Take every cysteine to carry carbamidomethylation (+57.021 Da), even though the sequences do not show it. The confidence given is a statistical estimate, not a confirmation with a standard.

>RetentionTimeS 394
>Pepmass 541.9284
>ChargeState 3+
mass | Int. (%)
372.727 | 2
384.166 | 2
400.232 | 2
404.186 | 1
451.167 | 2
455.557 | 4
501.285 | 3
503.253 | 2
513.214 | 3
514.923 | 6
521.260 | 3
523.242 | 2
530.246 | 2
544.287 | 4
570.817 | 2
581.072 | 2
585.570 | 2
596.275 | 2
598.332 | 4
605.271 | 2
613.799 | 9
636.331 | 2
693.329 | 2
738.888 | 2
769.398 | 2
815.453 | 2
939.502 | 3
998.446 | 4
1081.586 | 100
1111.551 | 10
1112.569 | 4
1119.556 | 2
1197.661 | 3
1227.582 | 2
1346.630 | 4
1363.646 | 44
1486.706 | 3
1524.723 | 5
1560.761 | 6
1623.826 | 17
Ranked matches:
#1 M[Oxidation]LHDNRNEPTQPR, 0.99
Precursor mass error: +3.1 ppm
Intensity explained: 26%
Cleavages seen: 6 of 12
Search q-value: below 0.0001
Taxon: Homo sapiens
Neutral mass: 1622.763 Da
Stretches of unproven order: M1-L2, N5-E8, Q11-R13
Peak annotations: {"y(3)": 400.23, "y(4)": 501.29, "b(4)": 513.21, "internal-HDNR": 523.24, "y(5)": 598.33, "y(10)++": 613.80, "y(11)-NH3": 1346.63, "y(11)": 1363.65}

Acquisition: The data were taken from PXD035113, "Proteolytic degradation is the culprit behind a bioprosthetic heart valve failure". The sample was obtained from Homo sapiens. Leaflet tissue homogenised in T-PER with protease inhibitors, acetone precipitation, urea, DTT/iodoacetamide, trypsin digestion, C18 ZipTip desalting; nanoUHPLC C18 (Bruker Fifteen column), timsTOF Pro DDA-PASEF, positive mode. The peptides result from digestion with trypsin.